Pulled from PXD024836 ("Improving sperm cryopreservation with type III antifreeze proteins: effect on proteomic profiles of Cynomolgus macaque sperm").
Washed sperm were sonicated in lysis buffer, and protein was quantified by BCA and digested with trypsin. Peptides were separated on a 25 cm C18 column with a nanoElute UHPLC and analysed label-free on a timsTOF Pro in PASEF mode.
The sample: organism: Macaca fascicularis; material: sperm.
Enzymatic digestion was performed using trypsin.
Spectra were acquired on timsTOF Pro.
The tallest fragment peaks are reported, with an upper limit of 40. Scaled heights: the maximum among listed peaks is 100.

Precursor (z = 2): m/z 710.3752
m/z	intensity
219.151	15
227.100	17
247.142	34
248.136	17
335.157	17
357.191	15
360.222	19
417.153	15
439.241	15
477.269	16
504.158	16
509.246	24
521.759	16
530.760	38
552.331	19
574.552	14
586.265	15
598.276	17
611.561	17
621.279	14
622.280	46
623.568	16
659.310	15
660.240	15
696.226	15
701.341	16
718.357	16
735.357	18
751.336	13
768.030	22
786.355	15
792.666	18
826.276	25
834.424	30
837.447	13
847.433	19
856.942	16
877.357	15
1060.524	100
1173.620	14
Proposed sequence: FVIPEVLSEMQK
Confidence: strong, 90%
PTMs: none
Elemental formula: C65H106N14O19S
Monoisotopic mass: 1418.7479 Da
Share of listed intensity explained: 42%
Backbone bonds with an ion: 5 of 11
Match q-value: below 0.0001
Measured neutral mass: 1418.736 Da
Order not shown by the fragments: F1-V2, P4-E5, S8-K12
Assignments: 219.151 a2, 227.100 internal PE, 247.142 b2, 360.222 b3, 521.759 y9-H2O(2+), 530.760 y9(2+), 622.280 y5, 735.357 y6, 834.424 y7, 1060.524 y9, 1173.620 y10